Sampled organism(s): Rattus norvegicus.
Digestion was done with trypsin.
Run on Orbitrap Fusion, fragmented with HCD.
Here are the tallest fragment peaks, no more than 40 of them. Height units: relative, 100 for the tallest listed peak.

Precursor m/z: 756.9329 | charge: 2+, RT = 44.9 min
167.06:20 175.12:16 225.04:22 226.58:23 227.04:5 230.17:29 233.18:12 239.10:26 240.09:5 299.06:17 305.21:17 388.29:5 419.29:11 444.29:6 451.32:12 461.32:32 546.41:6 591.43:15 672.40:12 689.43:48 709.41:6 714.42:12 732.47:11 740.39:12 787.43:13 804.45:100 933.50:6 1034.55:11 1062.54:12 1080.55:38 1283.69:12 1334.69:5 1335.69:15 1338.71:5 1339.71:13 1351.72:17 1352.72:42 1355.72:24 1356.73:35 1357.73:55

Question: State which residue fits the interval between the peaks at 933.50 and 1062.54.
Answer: The gap amounts to 129.04; the matching residue is glutamate (E) at residue mass 129.04.

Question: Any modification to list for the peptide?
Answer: Yes, the following: a TMTpro tag on the N-terminus and a TMTpro tag on K7.

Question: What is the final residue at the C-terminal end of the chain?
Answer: Residue: lysine (K).

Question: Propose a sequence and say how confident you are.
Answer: [TMTpro]-RLDDEEK[TMTpro] (95%)

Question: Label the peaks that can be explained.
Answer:
ion	m/z
y1	451.32
y3	709.41
b1	461.32
b3	689.43
b4	804.45
b5	933.50
b6	1062.54
b3-NH3	672.40
b4-NH3	787.43
a2	546.41
a6	1034.55
intact tag	305.21

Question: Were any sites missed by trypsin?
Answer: The number of missed sites is 1: after R1.

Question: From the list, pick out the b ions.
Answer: b1, b3, b4, b5 and b6.